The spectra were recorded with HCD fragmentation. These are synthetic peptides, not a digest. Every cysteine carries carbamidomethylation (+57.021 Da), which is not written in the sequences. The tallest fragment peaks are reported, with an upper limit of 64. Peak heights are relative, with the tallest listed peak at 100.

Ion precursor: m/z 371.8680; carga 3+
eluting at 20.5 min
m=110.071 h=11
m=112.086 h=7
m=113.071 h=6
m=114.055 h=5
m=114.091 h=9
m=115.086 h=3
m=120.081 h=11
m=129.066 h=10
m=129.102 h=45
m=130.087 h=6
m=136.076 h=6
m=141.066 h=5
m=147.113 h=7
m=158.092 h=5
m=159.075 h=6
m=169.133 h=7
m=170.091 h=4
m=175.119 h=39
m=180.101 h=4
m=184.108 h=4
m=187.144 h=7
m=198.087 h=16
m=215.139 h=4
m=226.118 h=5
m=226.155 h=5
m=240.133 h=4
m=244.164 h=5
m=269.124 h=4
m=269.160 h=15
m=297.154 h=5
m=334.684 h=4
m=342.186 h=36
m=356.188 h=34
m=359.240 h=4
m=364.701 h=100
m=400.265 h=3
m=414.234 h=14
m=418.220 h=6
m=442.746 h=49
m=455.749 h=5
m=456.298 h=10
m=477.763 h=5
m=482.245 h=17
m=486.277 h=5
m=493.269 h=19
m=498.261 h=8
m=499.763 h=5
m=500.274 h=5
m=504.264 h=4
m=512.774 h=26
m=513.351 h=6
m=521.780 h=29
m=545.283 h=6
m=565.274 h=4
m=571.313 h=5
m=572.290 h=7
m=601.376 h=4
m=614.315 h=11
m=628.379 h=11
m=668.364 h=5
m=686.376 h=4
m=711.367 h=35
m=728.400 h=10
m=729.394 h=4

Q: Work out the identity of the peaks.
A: {"y1 +R": 175.119, "y3 +GW": 418.220, "y6 +PGR": 728.400, "y6++": 364.701, "y7++ +V": 414.234, "y8++ +G": 442.746, "y9++ +T": 493.269, "y10++ +G": 521.780, "b2 +AG": 129.066, "y1-NH3": 158.092, "y5-NH3": 614.315, "y6-NH3": 711.367, "y6-NH3++": 356.188, "y10-H2O++": 512.774, "b4-H2O": 269.124, "GT-H2O internal": 141.066, "GT internal": 159.075, "immonium R-NH3": 112.086}

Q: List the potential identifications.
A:
1. AGTGVPGRGWR: high